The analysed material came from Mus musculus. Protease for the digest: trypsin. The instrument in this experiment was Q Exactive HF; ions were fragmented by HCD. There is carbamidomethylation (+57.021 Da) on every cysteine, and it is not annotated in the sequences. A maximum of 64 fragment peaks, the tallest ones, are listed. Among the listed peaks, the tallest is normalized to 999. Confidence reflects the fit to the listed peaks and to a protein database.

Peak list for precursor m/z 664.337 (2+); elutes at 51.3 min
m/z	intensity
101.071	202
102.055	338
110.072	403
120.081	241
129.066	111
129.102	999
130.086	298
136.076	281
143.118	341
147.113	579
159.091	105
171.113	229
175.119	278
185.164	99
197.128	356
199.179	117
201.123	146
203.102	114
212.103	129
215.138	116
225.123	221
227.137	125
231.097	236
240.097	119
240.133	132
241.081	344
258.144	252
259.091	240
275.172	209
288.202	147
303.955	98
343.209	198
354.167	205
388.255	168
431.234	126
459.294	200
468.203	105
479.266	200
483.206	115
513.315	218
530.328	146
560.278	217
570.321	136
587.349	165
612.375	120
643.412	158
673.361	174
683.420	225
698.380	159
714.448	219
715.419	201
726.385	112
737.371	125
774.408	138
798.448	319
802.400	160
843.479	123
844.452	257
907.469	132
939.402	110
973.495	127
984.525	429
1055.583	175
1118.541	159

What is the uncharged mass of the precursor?
The m/z less the proton mass (1.00728), all multiplied by 2, is 1326.659 Da.

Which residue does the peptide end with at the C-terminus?
Arginine (R).

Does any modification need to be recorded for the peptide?
None to report.

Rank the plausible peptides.
GGSAAWDAVAVAPR (fairly confident)

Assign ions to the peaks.
984.525 is y9; 798.448 is y8; 175.119 is y1; 683.420 is y7; 513.315 is y5; 343.209 is y3; 159.091 is imm W